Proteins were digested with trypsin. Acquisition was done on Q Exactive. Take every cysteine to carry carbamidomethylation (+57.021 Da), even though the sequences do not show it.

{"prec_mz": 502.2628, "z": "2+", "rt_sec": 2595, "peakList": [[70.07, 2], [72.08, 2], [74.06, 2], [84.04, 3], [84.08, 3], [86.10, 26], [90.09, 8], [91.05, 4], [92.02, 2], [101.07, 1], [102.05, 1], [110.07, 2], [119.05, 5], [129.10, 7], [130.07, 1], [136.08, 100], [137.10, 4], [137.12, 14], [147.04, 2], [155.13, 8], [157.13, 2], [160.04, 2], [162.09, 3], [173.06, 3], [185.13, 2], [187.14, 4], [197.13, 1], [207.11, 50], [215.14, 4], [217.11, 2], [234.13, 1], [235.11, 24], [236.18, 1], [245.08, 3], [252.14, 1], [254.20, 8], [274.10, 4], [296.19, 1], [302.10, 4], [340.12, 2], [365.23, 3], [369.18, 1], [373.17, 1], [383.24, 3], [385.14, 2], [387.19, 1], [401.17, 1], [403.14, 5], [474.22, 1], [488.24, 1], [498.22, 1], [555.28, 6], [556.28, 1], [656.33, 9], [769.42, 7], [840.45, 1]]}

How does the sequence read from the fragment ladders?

A precursor at m/z 502.2628 with charge 2+ means a neutral mass of 1002.511 Da.

y-ion ladder, read starting at the C-terminus, from H2O plus a proton (19.018):
y1 155.13: +136.11 = K(+8.01)
y2 254.20: +99.07 = V
y3 383.24: +129.04 = E
y5 555.28: +172.04 = a gap that fits D + G (order open)
y6 656.33: +101.05 = T
y7 769.42: +113.09 = L/I
y8 840.45: +71.03 = A
From the last y ion up to MH+: 163.07 = Y

What the steps support is YALT{172.04}EVK[+8.0142]; they leave the rest open. I and L are not distinguished.

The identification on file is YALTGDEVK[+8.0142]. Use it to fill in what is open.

172.04: GD, 172.048 by calculation
The peptide's calculated mass is 1002.511 Da.

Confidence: confident, 99%
Marked peaks: 155.13 -> y1 | 254.20 -> y2 | 383.24 -> y3 | 555.28 -> y5 | 656.33 -> y6 | 769.42 -> y7 | 840.45 -> y8 | 235.11 -> b2 | 137.12 -> y1-18 | 236.18 -> y2-18 | 365.23 -> y3-18 | 207.11 -> a2 | 157.13 -> internal AL-28 | 173.06 -> internal GD | 185.13 -> internal AL | 187.14 -> internal LT-28 | 197.13 -> internal LT-18 | 215.14 -> internal LT | 245.08 -> internal DE | 274.10 -> internal TGD | 302.10 -> internal GDE | 387.19 -> internal LTGD | 401.17 -> internal GDEV | 403.14 -> internal TGDE | 72.08 -> imm V | 74.06 -> imm T | 84.04 -> imm E-18 | 86.10 -> imm L/I | 102.05 -> imm E | 136.08 -> imm Y